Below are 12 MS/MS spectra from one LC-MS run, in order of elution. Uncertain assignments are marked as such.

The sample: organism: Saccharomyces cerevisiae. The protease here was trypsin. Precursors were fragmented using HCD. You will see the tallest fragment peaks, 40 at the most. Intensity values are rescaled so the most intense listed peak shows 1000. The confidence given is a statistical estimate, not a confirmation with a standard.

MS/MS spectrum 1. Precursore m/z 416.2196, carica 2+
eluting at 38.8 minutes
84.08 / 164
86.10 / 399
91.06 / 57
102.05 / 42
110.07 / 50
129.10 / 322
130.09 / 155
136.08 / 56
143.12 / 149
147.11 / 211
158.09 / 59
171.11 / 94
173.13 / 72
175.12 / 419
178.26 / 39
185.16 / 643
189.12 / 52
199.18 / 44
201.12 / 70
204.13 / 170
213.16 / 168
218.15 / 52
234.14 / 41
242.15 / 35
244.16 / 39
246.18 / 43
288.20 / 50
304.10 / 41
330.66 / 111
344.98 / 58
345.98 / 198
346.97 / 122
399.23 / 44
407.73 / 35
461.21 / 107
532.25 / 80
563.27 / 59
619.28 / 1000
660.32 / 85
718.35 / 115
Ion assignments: y1 +R 175.12; y4 +GND 461.21; y5 +A 532.25; y6 +S 619.28; y7 +V 718.35; b2 +LV 213.16; y1-NH3 158.09; a2 185.16; Imm-L/I 86.10
Match: LVSAGNDR
Estimated confidence: highly likely
Chemical formula: C33H58N12O13 | Matched intensity: 52% | Cleavages seen: 5 of 7 | Observed mass: 830.425 Da | Order not shown by the fragments: G5-D7

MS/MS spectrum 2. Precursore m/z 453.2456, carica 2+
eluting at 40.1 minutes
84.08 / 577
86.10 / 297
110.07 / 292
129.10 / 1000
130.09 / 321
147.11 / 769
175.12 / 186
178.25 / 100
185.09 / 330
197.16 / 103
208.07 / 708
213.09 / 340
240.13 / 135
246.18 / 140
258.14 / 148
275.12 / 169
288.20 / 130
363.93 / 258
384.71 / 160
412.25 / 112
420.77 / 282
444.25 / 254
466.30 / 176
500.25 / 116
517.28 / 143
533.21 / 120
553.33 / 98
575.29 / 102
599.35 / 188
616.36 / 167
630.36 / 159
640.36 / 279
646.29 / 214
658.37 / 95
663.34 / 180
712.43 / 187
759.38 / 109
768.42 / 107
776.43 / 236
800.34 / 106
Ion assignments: no assignments
Match: no confident match
Observed mass: 904.477 Da

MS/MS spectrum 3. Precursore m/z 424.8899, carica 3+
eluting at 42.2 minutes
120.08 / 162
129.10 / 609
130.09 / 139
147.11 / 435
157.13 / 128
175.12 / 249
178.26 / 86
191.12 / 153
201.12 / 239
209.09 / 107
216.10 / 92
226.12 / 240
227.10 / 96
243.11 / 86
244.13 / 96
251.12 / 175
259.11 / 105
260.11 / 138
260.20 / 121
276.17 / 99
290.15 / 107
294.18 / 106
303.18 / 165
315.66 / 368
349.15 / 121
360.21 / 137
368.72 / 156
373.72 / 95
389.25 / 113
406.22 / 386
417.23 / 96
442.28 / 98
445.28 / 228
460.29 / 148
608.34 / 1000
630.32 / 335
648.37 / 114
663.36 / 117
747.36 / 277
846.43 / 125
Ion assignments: no assignments
Match: unidentified
Observed mass: 1271.648 Da

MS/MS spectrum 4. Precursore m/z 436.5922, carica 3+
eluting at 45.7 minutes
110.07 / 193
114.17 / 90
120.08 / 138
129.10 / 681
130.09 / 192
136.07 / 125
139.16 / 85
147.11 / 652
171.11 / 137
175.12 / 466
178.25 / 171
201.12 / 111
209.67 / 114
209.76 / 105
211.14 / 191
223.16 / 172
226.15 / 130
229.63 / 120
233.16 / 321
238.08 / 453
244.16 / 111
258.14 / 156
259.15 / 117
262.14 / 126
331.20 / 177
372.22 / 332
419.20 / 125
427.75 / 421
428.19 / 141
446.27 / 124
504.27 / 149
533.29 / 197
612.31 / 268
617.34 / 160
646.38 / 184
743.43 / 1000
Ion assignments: no assignments
Match: unidentified
Observed mass: 1306.755 Da

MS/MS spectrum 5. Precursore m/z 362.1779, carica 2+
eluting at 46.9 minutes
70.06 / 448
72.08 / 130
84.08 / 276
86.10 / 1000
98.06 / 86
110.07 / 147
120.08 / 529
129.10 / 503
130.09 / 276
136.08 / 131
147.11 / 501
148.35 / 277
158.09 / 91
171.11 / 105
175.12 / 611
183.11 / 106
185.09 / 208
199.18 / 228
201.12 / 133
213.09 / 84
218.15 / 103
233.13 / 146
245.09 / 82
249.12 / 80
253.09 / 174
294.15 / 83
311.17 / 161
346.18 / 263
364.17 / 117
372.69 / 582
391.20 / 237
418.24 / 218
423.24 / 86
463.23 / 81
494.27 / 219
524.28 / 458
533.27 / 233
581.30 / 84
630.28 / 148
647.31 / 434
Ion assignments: no assignments
Match: unknown
Observed mass: 722.341 Da

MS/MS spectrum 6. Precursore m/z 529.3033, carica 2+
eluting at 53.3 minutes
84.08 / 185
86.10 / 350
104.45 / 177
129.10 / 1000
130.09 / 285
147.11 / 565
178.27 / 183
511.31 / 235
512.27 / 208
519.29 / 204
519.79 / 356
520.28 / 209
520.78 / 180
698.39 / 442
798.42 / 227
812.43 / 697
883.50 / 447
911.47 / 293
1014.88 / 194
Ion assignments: no assignments
Match: not identified
Observed mass: 1056.592 Da

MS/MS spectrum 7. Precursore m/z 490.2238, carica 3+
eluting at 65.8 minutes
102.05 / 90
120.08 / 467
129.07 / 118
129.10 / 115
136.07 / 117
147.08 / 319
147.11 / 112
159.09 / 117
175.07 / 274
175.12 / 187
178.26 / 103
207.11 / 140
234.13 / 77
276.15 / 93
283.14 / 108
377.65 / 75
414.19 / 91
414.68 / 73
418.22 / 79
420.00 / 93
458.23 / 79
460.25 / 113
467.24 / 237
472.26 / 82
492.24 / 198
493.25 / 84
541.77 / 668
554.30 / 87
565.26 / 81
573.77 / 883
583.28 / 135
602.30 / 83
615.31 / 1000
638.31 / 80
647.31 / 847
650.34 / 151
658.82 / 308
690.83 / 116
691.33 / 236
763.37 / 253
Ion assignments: no assignments
Match: no reliable match
Observed mass: 1467.650 Da

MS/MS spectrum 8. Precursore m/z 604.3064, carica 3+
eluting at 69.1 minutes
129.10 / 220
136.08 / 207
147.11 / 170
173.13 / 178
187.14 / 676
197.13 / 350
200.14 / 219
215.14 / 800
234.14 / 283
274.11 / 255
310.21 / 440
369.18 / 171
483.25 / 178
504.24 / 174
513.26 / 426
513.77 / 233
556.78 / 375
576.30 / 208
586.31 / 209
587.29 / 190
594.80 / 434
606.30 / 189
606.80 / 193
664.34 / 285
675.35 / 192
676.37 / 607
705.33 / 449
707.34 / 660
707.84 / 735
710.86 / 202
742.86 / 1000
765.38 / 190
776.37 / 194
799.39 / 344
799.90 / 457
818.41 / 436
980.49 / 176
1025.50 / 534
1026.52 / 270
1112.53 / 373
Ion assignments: no assignments
Match: unknown
Observed mass: 1809.897 Da

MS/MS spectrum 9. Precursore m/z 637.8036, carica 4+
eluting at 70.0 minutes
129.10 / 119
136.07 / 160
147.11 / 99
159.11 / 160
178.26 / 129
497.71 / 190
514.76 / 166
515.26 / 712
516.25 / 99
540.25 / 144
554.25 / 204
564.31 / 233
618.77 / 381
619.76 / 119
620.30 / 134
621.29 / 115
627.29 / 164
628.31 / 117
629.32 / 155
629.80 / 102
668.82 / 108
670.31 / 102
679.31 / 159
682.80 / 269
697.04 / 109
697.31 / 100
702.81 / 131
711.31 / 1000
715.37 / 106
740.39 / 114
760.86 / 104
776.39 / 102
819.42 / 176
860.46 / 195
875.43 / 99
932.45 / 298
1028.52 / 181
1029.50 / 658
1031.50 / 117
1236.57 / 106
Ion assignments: no assignments
Match: not identified
Observed mass: 2547.185 Da

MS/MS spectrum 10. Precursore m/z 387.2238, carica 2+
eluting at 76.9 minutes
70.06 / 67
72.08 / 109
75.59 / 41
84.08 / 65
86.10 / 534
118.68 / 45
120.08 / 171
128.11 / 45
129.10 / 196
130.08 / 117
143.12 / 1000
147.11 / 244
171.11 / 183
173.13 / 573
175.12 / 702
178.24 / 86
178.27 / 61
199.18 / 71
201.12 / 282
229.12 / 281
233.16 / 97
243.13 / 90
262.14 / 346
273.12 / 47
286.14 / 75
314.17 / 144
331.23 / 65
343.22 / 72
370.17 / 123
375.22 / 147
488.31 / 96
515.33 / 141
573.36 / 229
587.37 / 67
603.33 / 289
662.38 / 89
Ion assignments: y1 +K 147.11; y2 +D 262.14; y3 +L 375.22; y4 +L 488.31; y5 +D 603.33; b2 +GI 171.11; b3 +D 286.14; y1-H2O 129.10; y1-NH3 130.08; a2 143.12; internal ID-CO 201.12; internal ID 229.12; Imm-K-NH3 84.08; Imm-L/I 86.10
Match: GIDLLDK
Estimated confidence: more likely than not
Observed mass: 772.433 Da

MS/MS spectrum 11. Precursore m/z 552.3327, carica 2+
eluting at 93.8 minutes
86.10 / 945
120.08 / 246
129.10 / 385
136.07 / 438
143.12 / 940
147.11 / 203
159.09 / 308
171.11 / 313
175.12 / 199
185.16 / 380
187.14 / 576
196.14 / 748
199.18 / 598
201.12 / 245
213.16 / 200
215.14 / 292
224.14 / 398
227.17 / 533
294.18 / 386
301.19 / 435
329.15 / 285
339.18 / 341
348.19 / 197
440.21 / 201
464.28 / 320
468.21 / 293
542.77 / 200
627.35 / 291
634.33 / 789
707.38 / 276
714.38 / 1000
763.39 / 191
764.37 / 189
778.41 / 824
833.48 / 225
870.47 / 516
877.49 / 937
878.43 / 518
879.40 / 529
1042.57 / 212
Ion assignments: y1 +R 175.12; y6 707.38; y7 +A 778.41; y8 +V 877.49; b2 +IL 227.17; a2 199.18; Imm-L/I 86.10; Imm-F 120.08
Match: ILVATNLFGR
Estimated confidence: more likely than not
Observed mass: 1102.651 Da

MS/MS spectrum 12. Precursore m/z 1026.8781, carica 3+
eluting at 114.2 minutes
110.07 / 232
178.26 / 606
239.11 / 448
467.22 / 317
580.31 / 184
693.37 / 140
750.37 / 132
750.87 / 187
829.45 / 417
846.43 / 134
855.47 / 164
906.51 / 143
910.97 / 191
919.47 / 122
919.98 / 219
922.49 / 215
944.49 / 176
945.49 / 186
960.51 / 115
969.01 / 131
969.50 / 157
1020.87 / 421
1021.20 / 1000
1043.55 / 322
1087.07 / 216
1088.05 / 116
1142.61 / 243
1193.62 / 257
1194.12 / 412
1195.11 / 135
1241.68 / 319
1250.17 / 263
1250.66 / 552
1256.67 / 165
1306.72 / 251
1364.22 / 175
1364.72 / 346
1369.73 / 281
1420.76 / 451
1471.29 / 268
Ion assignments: y20++ 1193.62; y21++ +L 1250.17; y22++ +L 1306.72; b4 467.22; b5 +L 580.31; b11 1256.67; b21++ 1194.12; p-H2O+++ 1020.87; p-NH3+++ 1021.20; Imm-H 110.07; y21++ isotope 1250.66
Match: TDHLLLSELFSSLM(ox)SLEDLILQKFNR
Estimated confidence: about even
Observed mass: 3077.612 Da